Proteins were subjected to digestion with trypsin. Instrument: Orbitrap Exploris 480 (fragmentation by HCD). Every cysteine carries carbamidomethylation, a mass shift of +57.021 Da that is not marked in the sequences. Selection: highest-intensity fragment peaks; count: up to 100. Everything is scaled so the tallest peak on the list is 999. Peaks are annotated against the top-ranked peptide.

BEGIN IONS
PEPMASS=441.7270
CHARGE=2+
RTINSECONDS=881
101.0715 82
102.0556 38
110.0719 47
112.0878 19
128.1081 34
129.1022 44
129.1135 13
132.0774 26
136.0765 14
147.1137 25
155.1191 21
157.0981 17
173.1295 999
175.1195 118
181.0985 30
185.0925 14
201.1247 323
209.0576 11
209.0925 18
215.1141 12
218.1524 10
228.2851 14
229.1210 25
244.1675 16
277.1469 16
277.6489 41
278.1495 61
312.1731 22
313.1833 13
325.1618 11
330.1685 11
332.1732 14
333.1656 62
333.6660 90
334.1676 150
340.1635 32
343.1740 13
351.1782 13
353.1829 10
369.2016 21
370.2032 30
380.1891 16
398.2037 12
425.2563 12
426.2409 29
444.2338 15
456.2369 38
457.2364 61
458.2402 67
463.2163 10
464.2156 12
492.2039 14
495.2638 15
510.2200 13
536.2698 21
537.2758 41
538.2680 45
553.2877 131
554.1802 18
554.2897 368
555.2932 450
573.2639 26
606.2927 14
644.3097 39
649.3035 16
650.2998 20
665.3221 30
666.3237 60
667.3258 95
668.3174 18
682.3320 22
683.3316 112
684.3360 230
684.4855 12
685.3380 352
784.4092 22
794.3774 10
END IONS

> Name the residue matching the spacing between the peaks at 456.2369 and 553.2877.
Subtraction gives 97.0508, which matches the residue mass of proline (P) (97.0528).

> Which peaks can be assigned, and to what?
[(175.1195, "y1"), (369.2016, "y3"), (456.2369, "y4"), (553.2877, "y5"), (277.1469, "y5^2"), (682.3320, "y6"), (201.1247, "b2"), (330.1685, "b3"), (173.1295, "a2"), (102.0556, "imm(E)"), (110.0719, "imm(H)"), (112.0878, "imm(R-NH3)"), (129.1135, "imm(R)")]

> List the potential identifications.
1. TVEPSGHR (prob. 0.99)

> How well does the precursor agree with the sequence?
That is an error of +4.4 ppm, since the calculated m/z is 441.7250.

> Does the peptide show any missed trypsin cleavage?
No missed sites.

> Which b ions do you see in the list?
b2 and b3.

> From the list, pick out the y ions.
y1, y3, y4, y5 and y6.